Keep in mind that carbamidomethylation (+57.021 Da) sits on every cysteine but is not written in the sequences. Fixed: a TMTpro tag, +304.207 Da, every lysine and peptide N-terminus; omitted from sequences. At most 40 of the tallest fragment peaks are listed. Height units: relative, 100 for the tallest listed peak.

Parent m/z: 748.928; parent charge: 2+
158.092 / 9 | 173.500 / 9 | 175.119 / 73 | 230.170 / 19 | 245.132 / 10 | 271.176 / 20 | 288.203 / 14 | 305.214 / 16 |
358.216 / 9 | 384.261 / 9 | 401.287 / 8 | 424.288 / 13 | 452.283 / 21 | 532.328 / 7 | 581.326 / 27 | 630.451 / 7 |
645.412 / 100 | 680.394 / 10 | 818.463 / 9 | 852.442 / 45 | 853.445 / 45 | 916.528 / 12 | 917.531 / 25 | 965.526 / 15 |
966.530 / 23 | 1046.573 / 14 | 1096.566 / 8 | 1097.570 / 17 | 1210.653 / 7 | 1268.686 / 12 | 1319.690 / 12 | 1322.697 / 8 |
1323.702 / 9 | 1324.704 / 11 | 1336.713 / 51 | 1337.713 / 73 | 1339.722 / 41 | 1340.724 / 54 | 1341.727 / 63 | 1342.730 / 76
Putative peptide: FEVGDIMLIR
Match probability: 0.99
Not ruled out: nothing close
Chemical formula: C62[13C]7H114N14[15N]2O18S
Calculated monoisotopic mass: 1495.8393 Da
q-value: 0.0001
Protein match: Purine nucleoside phosphorylase (Pnp, P85973)
Residues: 124-133
Species: Rattus norvegicus
Interpreted peaks:
158.092 / 9 <y1-NH3> | 173.500 / 9 <none> | 175.119 / 73 <y1> | 230.170 / 19 <none> | 245.132 / 10 <none> | 271.176 / 20 <y2-NH3> | 288.203 / 14 <y2> | 305.214 / 16 <whole tag> |
358.216 / 9 <internal-IML> | 384.261 / 9 <y3-NH3> | 401.287 / 8 <y3> | 424.288 / 13 <a1> | 452.283 / 21 <b1> | 532.328 / 7 <y4> | 581.326 / 27 <b2> | 630.451 / 7 <none> |
645.412 / 100 <y5> | 680.394 / 10 <b3> | 818.463 / 9 <none> | 852.442 / 45 <b5> | 853.445 / 45 <b5 13C> | 916.528 / 12 <y8> | 917.531 / 25 <none> | 965.526 / 15 <b6> |
966.530 / 23 <none> | 1046.573 / 14 <none> | 1096.566 / 8 <b7> | 1097.570 / 17 <none> | 1210.653 / 7 <none> | 1268.686 / 12 <none> | 1319.690 / 12 <none> | 1322.697 / 8 <none> |
1323.702 / 9 <none> | 1324.704 / 11 <none> | 1336.713 / 51 <none> | 1337.713 / 73 <none> | 1339.722 / 41 <none> | 1340.724 / 54 <none> | 1341.727 / 63 <none> | 1342.730 / 76 <none>

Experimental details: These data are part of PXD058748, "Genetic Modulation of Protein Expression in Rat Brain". Source species: Rattus norvegicus. Whole brain lysed in urea, Lys-C and trypsin digestion, 11-plex or 16-plex TMT labelling, offline basic reversed-phase fractionation, acidic LC-MS/MS on Orbitrap Fusion. Proteins were cut into peptides with trypsin. Mass spectrometer Orbitrap Fusion, fragmentation HCD.